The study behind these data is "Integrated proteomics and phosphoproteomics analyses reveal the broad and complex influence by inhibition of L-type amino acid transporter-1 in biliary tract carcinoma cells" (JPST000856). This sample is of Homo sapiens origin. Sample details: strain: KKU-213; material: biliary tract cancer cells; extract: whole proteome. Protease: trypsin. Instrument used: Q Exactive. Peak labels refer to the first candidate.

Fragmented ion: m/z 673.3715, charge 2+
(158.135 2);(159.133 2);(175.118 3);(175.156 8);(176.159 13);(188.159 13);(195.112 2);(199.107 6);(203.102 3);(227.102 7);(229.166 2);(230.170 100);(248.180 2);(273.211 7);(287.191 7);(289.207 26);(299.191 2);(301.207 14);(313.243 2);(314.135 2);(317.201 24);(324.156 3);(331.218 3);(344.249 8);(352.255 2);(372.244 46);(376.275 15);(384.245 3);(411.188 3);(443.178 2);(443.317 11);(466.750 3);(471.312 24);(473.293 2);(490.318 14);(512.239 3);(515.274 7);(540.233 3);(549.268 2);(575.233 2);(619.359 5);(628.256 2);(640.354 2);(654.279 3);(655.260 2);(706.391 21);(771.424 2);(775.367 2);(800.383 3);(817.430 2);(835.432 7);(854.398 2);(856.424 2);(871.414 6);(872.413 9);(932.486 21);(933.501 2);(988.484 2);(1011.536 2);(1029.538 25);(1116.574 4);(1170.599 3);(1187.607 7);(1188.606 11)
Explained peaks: y1 at 376.275, y2 at 490.318, y3 at 619.359, y4 at 706.391, y5 at 835.432, y6 at 932.486, y6++ at 466.750, y7 at 1029.538, y7++ at 515.274, b1 at 317.201, b4 at 640.354, b6 at 856.424, y2-NH3 at 473.293, y5-H2O at 817.430, y7-H2O at 1011.536, a1 at 289.207, internal PES at 314.135, internal PPE at 324.156, internal PPES at 411.188, internal PESE at 443.178, internal PPESE at 540.233, intact tag at 230.170
Candidate peptides:
  (+229.16)-SPPESENK(+229.16) (confident)
Calculated monoisotopic mass: 1344.7291 Da
Precursor mass error: -0.5 ppm
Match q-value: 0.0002
Protein match: Squalene monooxygenase (SQLE, Q14534)
Protein positions: 83-90
Species: Homo sapiens